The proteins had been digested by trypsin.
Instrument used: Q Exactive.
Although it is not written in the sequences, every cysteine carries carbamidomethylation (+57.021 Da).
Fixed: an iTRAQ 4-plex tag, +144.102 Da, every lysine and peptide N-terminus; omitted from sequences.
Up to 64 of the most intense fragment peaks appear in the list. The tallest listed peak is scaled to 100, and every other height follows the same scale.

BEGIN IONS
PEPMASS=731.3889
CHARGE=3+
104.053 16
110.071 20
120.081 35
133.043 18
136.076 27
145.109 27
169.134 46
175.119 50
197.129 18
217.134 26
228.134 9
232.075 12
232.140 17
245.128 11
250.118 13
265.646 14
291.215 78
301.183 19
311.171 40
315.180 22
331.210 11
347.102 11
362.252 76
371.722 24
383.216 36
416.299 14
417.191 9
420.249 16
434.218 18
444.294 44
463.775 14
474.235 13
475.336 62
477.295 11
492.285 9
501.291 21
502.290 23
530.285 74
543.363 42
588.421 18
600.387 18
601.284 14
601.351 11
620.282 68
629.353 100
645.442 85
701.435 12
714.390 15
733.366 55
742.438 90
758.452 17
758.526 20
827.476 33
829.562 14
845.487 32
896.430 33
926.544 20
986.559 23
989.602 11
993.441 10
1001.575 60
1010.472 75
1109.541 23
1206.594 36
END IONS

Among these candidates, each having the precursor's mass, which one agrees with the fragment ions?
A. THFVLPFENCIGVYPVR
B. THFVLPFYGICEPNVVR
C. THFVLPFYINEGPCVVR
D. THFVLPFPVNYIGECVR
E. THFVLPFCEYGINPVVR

D
Matched b and y ions per candidate: 11 for A, 11 for B, 11 for C, 17 for D and 11 for E.

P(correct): 0.99
Marked peaks:
- 175.119: y1
- 434.218: y3
- 620.282: y5
- 733.366: y6
- 896.430: y7
- 1010.472: y8
- 1109.541: y9
- 1206.594: y10
- 383.216: b2
- 530.285: b3
- 265.646: b3++
- 629.353: b4
- 315.180: b4++
- 742.438: b5
- 371.722: b5++
- 420.249: b6++
- 986.559: b7
- 417.191: y3-NH3
- 993.441: y8-NH3
- 502.290: a3
- 169.134: int PV-CO
- 197.129: int PV
- 217.134: int PF-CO
- 245.128: int PF
- 311.171: int PVN
- 347.102: int GEC
- 474.235: int PVNY
- 110.071: immonium H
- 120.081: immonium F
- 133.043: immonium C(cam)
- 136.076: immonium Y
- 145.109: tag ion